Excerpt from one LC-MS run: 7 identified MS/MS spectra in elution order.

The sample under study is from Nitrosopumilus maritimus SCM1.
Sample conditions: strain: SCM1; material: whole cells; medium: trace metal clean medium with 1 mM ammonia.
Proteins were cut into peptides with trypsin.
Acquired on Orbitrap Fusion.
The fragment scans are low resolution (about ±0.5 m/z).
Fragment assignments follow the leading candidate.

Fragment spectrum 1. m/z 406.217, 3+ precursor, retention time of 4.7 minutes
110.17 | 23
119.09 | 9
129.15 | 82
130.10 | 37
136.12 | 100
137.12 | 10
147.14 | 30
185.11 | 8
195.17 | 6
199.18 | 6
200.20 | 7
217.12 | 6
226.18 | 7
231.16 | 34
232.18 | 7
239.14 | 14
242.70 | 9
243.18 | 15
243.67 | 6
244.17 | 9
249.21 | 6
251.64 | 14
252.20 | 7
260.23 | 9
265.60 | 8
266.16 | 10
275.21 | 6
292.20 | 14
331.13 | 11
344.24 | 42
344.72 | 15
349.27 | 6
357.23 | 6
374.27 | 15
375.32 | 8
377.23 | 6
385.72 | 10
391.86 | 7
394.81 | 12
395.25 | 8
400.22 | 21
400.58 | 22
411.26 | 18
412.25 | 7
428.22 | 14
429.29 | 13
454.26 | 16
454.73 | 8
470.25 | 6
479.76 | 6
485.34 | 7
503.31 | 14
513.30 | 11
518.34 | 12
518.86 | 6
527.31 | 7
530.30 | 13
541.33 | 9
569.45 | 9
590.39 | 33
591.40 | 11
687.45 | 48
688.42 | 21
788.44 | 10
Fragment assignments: {"y1 +K": 147.14, "y2 +L": 260.23, "y3 +N": 374.27, "y4 +E": 503.31, "y4^2+": 252.20, "y5 +S": 590.39, "y6 +P": 687.45, "y6^2+": 344.24, "y7 +T": 788.44, "y7^2+": 394.81, "b2 +YK": 292.20, "b4 +HT": 530.30, "b4^2+": 265.60, "b6^3+ +PS": 239.14, "y1-18": 129.15, "y2-17": 243.18, "y3-17": 357.23, "y4-18": 485.34, "b2-17": 275.21, "b3-18": 411.26, "b4-17": 513.30, "b8-18^2+": 470.25, "p-18^3+": 400.58, "immonium H": 110.17, "immonium Y": 136.12, "y5 M+1": 591.40, "y6 M+1": 688.42}
Peptide call: YKHTPSENLK
Posterior probability: 99%

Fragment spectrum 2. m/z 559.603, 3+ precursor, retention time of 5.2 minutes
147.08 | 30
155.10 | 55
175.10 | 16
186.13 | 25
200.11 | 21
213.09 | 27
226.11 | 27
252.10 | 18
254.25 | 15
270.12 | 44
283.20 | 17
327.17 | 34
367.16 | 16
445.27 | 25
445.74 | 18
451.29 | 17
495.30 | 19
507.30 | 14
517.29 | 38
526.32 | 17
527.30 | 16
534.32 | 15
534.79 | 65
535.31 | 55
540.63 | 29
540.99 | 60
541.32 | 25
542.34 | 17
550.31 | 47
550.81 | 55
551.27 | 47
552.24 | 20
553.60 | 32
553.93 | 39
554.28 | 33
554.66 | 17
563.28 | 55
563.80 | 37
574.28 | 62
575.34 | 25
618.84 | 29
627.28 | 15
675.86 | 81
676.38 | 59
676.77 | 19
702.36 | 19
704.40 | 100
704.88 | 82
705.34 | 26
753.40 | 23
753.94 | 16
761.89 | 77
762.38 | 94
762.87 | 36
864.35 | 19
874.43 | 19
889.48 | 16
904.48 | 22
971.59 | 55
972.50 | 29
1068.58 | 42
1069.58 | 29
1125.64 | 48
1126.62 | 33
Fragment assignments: {"y1 +K": 147.08, "y5": 517.29, "y6 +G": 574.28, "y7 +K": 702.36, "y9 +GD": 874.43, "y10 +P": 971.59, "y11 +P": 1068.58, "y11^2+": 534.79, "y12 +G": 1125.64, "y12^2+": 563.28, "y13^2+ +Q": 627.28, "y14^2+ +P": 675.86, "y15^2+ +G": 704.40, "y16^2+ +D": 761.89, "y17^3+ +P": 540.99, "b2 +GP": 155.10, "b3 +D": 270.12, "b4 +G": 327.17, "b3-18": 252.10, "p-18^3+": 553.93, "y6 M+1": 575.34, "y10 M+1": 972.50, "y11 M+1": 1069.58, "y12 M+1": 1126.62}
Peptide call: GPDGPQGPPGDKGPTGDK
Posterior probability: 99%

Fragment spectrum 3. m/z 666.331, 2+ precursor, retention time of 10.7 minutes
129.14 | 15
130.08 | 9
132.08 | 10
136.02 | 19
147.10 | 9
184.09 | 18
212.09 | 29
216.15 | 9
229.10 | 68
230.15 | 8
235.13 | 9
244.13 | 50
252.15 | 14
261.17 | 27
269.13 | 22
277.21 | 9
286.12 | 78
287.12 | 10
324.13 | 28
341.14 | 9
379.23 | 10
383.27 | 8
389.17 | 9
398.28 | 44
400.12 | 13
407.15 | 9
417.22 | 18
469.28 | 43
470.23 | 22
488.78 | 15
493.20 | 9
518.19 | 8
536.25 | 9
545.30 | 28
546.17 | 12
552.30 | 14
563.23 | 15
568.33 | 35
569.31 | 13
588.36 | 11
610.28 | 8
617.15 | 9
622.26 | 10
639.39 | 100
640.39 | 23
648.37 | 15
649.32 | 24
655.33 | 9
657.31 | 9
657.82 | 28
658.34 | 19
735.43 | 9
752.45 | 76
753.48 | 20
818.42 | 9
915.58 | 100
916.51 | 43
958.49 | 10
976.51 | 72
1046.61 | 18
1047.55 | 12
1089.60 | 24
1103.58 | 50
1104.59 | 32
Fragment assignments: {"y1 +K": 147.10, "y2 +N": 261.17, "y3 +H": 398.28, "y4 +A": 469.28, "y5 +V": 568.33, "y6 +A": 639.39, "y7 +I": 752.45, "y8 +Y": 915.58, "y9 +M": 1046.61, "y10 +G": 1103.58, "b2 +NN": 229.10, "b3 +G": 286.12, "b4 +M": 417.22, "y1-18": 129.14, "y2-17": 244.13, "y7-17": 735.43, "b2-17": 212.09, "b3-17": 269.13, "b4-17": 400.12, "b5-17": 563.23, "a4": 389.17, "y10^2+ or a5": 552.30, "p-18^2+": 657.31, "immonium Y": 136.02, "y5 M+1": 569.31, "y6 M+1": 640.39, "y7 M+1": 753.48, "y8 M+1": 916.51, "y9 M+1": 1047.55, "y10 M+1": 1104.59}
Peptide call: NNGMYIAVAHNK
Posterior probability: 99%

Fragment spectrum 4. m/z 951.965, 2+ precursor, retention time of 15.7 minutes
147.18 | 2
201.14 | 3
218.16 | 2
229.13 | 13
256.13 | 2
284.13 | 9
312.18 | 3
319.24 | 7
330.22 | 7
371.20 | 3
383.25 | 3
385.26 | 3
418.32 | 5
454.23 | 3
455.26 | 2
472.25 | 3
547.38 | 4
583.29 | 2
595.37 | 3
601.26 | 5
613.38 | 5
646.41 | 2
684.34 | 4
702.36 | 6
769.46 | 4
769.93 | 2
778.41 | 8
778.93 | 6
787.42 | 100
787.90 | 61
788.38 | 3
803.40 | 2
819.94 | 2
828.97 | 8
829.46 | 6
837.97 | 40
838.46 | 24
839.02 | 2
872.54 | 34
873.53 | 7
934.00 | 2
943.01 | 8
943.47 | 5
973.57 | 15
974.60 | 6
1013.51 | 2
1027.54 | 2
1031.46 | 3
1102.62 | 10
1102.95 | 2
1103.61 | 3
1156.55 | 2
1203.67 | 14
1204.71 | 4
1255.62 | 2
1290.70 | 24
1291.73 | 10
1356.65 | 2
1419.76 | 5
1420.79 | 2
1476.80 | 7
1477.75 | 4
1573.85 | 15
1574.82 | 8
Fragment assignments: {"y1 +K": 147.18, "y2 +A": 218.16, "y3 +T": 319.24, "y4 +V": 418.32, "y5 +E": 547.38, "y6 +V": 646.41, "y8 +PE": 872.54, "y9 +T": 973.57, "y10 +E": 1102.62, "y11 +T": 1203.67, "y12 +S": 1290.70, "y13 +E": 1419.76, "y14 +G": 1476.80, "y15 +P": 1573.85, "y15^2+": 787.42, "y16^2+ +T": 837.97, "b2 +VE": 229.13, "b3 +T": 330.22, "b6 +PGE": 613.38, "b10": 1031.46, "b13 +PEV": 1356.65, "y15-18^2+": 778.41, "y16-18^2+": 828.97, "b3-18": 312.18, "b6-18": 595.37, "b10-18": 1013.51, "p-18^2+": 943.01, "y8 M+1": 873.53, "y9 M+1": 974.60, "y11 M+1": 1204.71, "y12 M+1": 1291.73, "y13 M+1": 1420.79, "y14 M+1": 1477.75, "y15 M+1": 1574.82}
Peptide call: VETPGESTETPEVEVTAK
Posterior probability: 99%

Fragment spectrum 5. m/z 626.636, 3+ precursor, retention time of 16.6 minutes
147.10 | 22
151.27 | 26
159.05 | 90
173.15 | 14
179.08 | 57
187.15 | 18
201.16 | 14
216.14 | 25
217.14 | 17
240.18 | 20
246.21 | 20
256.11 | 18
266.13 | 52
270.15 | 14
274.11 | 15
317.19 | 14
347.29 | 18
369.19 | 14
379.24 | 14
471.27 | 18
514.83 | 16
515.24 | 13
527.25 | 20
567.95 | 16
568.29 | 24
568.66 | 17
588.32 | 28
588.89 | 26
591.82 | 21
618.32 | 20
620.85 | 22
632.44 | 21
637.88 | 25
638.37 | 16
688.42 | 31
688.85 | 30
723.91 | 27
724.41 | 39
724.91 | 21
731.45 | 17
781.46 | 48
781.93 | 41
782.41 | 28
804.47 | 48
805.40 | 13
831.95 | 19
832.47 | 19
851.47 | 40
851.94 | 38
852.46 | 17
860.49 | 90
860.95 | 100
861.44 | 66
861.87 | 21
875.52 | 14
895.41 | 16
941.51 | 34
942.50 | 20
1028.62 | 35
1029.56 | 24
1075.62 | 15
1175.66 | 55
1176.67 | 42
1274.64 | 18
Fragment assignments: {"y1 +K": 147.10, "y2 +V": 246.21, "y3 +T": 347.29, "y6 +EGV": 632.44, "y8 +GD": 804.47, "y9 +H": 941.51, "y9^2+": 471.27, "y10 +S": 1028.62, "y10^2+": 514.83, "y11 +F": 1175.66, "y11^2+": 588.32, "y12 +V": 1274.64, "y12^2+": 637.88, "y14^2+ +AT": 723.91, "y15^2+ +D": 781.46, "y16^2+ +T": 831.95, "y17^2+ +G": 860.49, "b2 +SA": 159.05, "b3 +G": 216.14, "b4 +T": 317.19, "y13^2+ or b14^2+": 688.42, "p-18^3+": 620.85, "y8 M+1": 805.40, "y9 M+1": 942.50, "y10 M+1": 1029.56, "y11 M+1": 1176.67}
Peptide call: SAGTDATVFSHGDEGVTVK
Posterior probability: 99%

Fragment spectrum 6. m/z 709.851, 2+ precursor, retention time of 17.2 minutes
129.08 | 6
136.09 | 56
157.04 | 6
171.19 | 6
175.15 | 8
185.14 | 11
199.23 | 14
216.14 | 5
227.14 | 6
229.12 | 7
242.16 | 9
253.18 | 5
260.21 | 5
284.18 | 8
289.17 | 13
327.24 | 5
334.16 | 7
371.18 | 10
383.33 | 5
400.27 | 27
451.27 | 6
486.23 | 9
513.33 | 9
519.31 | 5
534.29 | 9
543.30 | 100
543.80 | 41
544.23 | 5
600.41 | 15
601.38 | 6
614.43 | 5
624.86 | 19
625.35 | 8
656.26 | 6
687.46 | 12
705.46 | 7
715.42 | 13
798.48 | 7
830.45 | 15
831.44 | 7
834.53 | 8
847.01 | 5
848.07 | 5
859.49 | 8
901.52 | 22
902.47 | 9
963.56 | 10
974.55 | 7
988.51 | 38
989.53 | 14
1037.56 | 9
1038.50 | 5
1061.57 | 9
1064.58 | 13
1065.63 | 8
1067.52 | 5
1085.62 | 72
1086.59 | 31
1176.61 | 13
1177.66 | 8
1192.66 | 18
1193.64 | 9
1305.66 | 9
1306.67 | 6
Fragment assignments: {"y1 +R": 175.15, "y3 +PQ": 400.27, "y4 +L": 513.33, "y5 +S": 600.41, "y6 +D": 715.42, "y7 +D": 830.45, "y8 +A": 901.52, "y8^2+": 451.27, "y9 +S": 988.51, "y10 +P": 1085.62, "y10^2+": 543.30, "y11^2+ +Y": 624.86, "y12 +G": 1305.66, "b2 +IG": 171.19, "b3 +Y": 334.16, "y3-17": 383.33, "y10-18": 1067.52, "y10-18^2+": 534.29, "immonium Y": 136.09, "y5 M+1": 601.38, "y7 M+1": 831.44, "y8 M+1": 902.47, "y9 M+1": 989.53, "y10 M+1": 1086.59, "y12 M+1": 1306.67}
Peptide call: IGYPSADDSLPQR
Posterior probability: 99%

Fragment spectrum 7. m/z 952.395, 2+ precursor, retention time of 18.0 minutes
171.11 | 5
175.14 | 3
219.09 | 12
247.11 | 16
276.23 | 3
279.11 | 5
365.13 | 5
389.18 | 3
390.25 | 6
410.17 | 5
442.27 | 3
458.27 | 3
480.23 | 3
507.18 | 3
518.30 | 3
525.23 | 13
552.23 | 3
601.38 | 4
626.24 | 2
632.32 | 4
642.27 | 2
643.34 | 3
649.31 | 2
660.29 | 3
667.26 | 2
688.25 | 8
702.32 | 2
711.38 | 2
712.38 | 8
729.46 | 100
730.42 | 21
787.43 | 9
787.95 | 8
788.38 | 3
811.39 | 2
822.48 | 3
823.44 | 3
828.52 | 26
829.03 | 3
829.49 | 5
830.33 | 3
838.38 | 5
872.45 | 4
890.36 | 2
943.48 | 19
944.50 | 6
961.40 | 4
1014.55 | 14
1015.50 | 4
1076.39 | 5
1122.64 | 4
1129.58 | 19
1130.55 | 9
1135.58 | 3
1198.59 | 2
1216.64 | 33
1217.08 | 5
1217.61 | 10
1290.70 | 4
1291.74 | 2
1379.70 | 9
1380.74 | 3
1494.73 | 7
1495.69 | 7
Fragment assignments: {"y1 +R": 175.14, "y2 +T": 276.23, "y3 +N": 390.25, "y4 +Q": 518.30, "y5 +N": 632.32, "y6 +P": 729.46, "y7 +V": 828.52, "y9 +AD": 1014.55, "y10 +D": 1129.58, "y11 +S": 1216.64, "y12 +Y": 1379.70, "y13 +D": 1494.73, "b2 +DM": 247.11, "b3 +Y": 410.17, "b4 +D": 525.23, "b5 +Y": 688.25, "b7 +SD": 890.36, "b8 +A": 961.40, "b9 +D": 1076.39, "y6-18": 711.38, "y6-17": 712.38, "y7-17": 811.39, "y11-18": 1198.59, "b4-18": 507.18, "b7-18": 872.45, "a2": 219.09, "a5": 660.29, "y6 M+1": 730.42, "y9 M+1": 1015.50, "y10 M+1": 1130.55, "y12 M+1": 1380.74, "y13 M+1": 1495.69}
Peptide call: DMYDYSDADVPNQNTR
Posterior probability: 99%